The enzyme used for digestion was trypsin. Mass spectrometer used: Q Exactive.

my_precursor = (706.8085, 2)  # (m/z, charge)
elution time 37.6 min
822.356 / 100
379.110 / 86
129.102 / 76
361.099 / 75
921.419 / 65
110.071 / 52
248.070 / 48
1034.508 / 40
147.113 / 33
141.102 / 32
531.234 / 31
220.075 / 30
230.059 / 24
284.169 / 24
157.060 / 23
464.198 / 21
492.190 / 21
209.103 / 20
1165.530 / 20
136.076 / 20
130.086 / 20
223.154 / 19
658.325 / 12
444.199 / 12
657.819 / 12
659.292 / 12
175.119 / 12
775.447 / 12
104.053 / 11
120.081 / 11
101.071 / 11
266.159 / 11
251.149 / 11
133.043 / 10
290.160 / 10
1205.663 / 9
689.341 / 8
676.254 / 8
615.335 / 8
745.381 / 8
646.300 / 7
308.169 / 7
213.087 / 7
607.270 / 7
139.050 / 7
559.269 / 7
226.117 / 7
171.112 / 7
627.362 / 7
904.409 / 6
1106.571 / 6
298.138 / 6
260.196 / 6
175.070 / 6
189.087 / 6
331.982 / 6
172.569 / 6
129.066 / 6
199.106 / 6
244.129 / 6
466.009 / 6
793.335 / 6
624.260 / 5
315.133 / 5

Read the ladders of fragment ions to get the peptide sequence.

Precursor (2+) at m/z 706.8085: neutral mass 1411.602 Da.

Take water plus a proton (19.018) as the start and read the y series from the C-terminus:
y1 147.113: +128.095 = K
y2 284.169: +137.056 = H
y3 444.199: +160.030 = C(+57.02)
y4 531.234: +87.035 = S
y5 659.292: +128.058 = Q
y6 822.356: +163.064 = Y
y7 921.419: +99.063 = V
y8 1034.508: +113.089 = L/I
The last y ion falls 378.10 short of MH+, which corresponds to an unread stretch

From a start of one proton (1.007), the b ions read from the N-terminal end:
b2 248.070: +247.063 = a gap, perhaps C(+57.02) + S
b3 379.110: +131.040 = M
b4 492.190: +113.080 = L/I

Together the steps give {247.063}MLVYQSC[Carbamidomethyl]HK, with each open stretch written as its mass. Read L as L or I.

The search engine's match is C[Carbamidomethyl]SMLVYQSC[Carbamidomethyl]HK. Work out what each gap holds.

247.063 Da is C[Carbamidomethyl]S, whose residues add up to 247.063.
Total: 1411.605 Da calculated, 1411.602 Da from the precursor.

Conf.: 0.99
Ion assignments:
101.071  immonium Q
104.053  immonium M
110.071  immonium H
129.102  y1-H2O+
130.086  y1-NH3+
133.043  a1+
136.076  immonium Y
147.113  y1+
220.075  a2+
230.059  b2-H2O+
248.070  b2+
266.159  y2-H2O+
284.169  y2+
361.099  b3-H2O+
379.110  b3+
444.199  y3+
464.198  a4+
492.190  b4+
531.234  y4+
659.292  y5+
822.356  y6+
921.419  y7+
1034.508  y8+